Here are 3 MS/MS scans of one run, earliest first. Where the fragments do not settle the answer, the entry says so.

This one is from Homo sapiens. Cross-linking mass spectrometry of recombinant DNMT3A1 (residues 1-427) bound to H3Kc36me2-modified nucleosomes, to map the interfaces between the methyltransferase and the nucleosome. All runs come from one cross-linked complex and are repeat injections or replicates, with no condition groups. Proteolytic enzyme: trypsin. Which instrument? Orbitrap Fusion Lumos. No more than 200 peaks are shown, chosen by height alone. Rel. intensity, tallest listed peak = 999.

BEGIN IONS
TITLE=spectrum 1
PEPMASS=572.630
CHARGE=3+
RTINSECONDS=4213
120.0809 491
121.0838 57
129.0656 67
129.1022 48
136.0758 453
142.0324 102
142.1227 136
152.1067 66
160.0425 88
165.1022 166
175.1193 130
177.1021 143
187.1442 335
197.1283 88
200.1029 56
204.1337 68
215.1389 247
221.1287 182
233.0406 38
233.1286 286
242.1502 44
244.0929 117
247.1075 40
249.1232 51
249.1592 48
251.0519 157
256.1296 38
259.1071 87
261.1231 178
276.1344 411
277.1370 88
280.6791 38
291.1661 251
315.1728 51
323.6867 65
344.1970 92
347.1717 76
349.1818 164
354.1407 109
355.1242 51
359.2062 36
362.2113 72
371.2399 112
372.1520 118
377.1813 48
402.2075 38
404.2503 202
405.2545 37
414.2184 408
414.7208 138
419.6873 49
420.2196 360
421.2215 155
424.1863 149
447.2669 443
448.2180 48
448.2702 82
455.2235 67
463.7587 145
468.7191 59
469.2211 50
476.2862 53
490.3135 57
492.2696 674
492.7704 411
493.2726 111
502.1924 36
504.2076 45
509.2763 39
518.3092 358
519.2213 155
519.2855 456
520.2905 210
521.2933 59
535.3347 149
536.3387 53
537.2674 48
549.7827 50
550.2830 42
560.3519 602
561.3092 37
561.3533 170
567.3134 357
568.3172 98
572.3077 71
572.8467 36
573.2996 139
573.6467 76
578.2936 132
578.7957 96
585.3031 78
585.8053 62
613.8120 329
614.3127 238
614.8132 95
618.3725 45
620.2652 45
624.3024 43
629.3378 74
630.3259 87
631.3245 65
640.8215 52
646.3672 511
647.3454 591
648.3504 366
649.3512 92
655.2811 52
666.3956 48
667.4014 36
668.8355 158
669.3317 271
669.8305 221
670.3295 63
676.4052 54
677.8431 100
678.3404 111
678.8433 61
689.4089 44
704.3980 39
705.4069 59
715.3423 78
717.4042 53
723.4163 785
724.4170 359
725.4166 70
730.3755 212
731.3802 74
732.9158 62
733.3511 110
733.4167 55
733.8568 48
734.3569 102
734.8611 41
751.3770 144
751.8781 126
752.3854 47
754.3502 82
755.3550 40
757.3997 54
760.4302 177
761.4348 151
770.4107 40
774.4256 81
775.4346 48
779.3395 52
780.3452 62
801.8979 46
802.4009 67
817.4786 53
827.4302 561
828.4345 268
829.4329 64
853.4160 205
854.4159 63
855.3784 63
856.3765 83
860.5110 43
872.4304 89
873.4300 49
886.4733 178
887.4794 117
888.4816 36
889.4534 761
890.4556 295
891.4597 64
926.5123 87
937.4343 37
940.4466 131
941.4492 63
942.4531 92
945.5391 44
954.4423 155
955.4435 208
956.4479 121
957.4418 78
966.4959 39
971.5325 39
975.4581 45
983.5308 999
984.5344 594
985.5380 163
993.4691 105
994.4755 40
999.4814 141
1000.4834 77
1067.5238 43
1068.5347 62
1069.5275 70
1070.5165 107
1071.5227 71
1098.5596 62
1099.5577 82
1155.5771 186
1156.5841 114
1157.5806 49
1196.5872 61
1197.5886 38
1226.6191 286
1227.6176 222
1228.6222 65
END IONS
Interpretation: LTFQAGDPYYISK(cam)R (more likely than not)
Peak identities:
- immonium F, 120.08
- immonium F isotope, 121.08
- immonium Y, 136.08
- y1, 175.12
- a2, 187.14
- b2-H2O, 197.13
- b2, 215.14
- AGD internal, 244.09
- y4^2+, 280.68
- b3-H2O, 344.20
- FQA internal, 347.17
- b3, 362.21
- QAGD internal, 372.15
- TFQ internal, 377.18
- PYY internal, 424.19
- y3, 447.27
- TFQA internal, 448.22
- y3 isotope, 448.27
- y7^2+, 492.27
- y7^2+ isotope, 492.77
- y7^2+ 2nd isotope, 493.27
- PYYI internal, 537.27
- y8^2+, 549.78
- y8^2+ isotope, 550.28
- y4, 560.35
- b5, 561.31
- y4 isotope, 561.35
- y9^2+, 578.29
- y9^2+ isotope, 578.80
- y10^2+, 613.81
- y10^2+ isotope, 614.31
- y10^2+ 2nd isotope, 614.81
- PYYIS internal, 624.30
- y11-H2O^2+, 668.84
- y11-NH3^2+, 669.33
- y11-NH3^2+ isotope, 669.83
- y11-NH3^2+ 2nd isotope, 670.33
- y11^2+, 677.84
- y11^2+ isotope, 678.34
- y11^2+ 2nd isotope, 678.84
- y5-H2O, 705.41
- b7-H2O, 715.34
- y5, 723.42
- y5 isotope, 724.42
- y5 2nd isotope, 725.42
- b7, 733.35
- b7 isotope, 734.36
- y12^2+, 751.38
- y12^2+ isotope, 751.88
- y12^2+ 2nd isotope, 752.39
- y13^2+, 801.90
- y13^2+ isotope, 802.40
- y6, 886.47
- y6 isotope, 887.48
- y6 2nd isotope, 888.48
- b9-H2O, 975.46
- y7, 983.53
- y7 isotope, 984.53
- y7 2nd isotope, 985.54
- b9, 993.47
- b9 isotope, 994.48
- y8, 1098.56
- y8 isotope, 1099.56
- y9, 1155.58
- y9 isotope, 1156.58
- y9 2nd isotope, 1157.58
- y10, 1226.62
- y10 isotope, 1227.62
- y10 2nd isotope, 1228.62

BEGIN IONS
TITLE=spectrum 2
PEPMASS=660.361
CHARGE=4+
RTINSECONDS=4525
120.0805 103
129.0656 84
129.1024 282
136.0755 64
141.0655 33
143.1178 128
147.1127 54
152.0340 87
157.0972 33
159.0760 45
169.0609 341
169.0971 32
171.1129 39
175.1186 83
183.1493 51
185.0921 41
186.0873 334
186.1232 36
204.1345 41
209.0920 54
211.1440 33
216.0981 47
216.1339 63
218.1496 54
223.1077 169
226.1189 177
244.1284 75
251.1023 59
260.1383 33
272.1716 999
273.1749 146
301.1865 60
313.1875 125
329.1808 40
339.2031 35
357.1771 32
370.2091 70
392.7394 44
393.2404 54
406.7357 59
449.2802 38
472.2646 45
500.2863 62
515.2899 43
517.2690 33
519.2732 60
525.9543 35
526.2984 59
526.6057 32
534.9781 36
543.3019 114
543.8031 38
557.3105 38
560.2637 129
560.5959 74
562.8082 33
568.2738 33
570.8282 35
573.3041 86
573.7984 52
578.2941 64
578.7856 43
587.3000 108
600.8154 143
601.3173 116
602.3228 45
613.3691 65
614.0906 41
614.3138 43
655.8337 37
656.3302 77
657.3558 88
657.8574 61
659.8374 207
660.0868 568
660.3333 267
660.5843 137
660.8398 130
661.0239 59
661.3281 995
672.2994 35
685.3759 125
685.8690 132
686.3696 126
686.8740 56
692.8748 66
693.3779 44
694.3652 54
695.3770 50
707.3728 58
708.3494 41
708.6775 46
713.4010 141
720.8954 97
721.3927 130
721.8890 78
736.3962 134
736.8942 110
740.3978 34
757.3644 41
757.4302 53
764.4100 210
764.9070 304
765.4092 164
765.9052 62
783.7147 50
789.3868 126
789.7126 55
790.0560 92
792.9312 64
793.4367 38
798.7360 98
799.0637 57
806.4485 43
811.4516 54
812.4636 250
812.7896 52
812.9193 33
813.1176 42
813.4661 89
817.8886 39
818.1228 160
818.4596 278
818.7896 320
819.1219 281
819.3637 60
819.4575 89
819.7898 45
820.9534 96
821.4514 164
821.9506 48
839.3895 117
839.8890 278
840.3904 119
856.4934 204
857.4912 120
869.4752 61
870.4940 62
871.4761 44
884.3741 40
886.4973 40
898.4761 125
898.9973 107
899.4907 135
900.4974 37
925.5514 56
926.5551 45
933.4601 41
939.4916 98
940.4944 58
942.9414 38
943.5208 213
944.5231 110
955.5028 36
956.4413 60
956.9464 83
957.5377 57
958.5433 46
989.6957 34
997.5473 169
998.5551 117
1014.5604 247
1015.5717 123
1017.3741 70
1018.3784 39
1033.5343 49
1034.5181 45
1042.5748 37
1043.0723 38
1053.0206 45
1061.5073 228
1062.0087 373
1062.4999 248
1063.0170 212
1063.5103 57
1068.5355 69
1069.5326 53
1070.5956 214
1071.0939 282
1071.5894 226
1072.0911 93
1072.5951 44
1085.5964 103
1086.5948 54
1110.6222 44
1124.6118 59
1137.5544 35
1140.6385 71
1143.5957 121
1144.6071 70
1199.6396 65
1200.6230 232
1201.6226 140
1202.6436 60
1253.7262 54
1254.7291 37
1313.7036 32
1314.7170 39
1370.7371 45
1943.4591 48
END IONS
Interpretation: no peptide assigned

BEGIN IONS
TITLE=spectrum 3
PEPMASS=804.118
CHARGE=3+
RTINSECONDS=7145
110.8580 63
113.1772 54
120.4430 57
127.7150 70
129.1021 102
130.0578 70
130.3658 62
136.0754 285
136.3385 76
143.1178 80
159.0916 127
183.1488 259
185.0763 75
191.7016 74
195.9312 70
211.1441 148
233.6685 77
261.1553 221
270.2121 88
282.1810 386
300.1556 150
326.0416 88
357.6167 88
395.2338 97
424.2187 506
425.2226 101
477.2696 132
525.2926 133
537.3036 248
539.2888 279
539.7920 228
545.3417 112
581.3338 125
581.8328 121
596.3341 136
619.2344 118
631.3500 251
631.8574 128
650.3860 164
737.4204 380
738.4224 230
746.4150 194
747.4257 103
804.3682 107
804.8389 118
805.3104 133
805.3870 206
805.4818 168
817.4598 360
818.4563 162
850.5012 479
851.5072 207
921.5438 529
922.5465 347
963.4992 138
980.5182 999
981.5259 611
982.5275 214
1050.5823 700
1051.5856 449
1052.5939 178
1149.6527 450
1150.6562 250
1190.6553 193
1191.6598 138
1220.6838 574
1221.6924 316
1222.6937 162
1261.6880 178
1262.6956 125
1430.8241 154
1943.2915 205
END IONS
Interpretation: YNGK(cam)LIAYPIAVEALSLIYNK (about even) / (cam)-YNGKLIAYPIAVEALSLIYNK (less likely)
The doubt is over which residue is modified.
Peak identities for the first candidate:
- y1-H2O, 129.10
- immonium Y, 136.08
- PI-CO internal, 183.15
- PI internal, 211.14
- y2, 261.16
- PIA internal, 282.18
- AVE internal, 300.16
- y3, 424.22
- y3 isotope, 425.22
- SLIY internal, 477.27
- y4, 537.30
- b9^2+, 539.29
- b9^2+ isotope, 539.79
- b11^2+, 631.35
- b11^2+ isotope, 631.86
- y5, 650.39
- y6, 737.42
- y6 isotope, 738.42
- b6, 746.42
- b7, 817.46
- b7 isotope, 818.46
- y7, 850.50
- y7 isotope, 851.51
- y8, 921.54
- y8 isotope, 922.55
- b8-NH3, 963.50
- b8, 980.52
- b8 isotope, 981.53
- b8 2nd isotope, 982.53
- y9, 1050.58
- y9 isotope, 1051.59
- y9 2nd isotope, 1052.59
- y10, 1149.65
- y10 isotope, 1150.66
- b10, 1190.66
- b10 isotope, 1191.66
- y11, 1220.68
- y11 isotope, 1221.69
- y11 2nd isotope, 1222.69
- b11, 1261.69
- b11 isotope, 1262.70
- y13, 1430.82